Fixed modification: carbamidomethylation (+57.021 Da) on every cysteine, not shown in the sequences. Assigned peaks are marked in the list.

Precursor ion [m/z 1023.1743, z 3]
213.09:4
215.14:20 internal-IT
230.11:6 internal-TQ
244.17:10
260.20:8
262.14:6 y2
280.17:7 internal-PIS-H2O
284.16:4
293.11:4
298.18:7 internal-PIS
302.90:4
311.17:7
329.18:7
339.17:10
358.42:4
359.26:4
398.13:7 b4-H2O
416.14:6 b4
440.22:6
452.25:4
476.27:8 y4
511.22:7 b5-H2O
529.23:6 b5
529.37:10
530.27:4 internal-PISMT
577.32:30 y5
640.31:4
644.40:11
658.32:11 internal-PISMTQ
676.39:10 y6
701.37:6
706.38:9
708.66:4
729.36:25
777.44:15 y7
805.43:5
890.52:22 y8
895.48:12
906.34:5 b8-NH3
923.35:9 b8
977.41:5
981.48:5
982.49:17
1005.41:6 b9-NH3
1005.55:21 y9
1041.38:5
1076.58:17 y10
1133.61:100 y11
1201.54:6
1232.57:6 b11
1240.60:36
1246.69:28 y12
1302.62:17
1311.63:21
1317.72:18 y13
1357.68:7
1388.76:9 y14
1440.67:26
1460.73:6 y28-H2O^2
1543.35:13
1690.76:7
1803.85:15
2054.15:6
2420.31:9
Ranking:
1. EGNDLYCAVPISMTQAALGADITVTTLDK: 0.99
Modifications: only the fixed ones
Elemental formula: C131H215N33O47S2
Theoretical neutral mass: 3066.4890 Da
Precursor error: +3.9 ppm
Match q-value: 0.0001
Observed mass: 3066.501 Da
Stretches of unproven order: E1-D4, Y6-A8, V9-I11, S12-Q15, T26-L27, D28-K29

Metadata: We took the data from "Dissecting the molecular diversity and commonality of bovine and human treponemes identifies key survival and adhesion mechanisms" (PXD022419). Experimental condition: organism: Treponema phagedenis; material: cell pellet. Protein digestion was performed with trypsin. Instrument of acquisition: Q Exactive.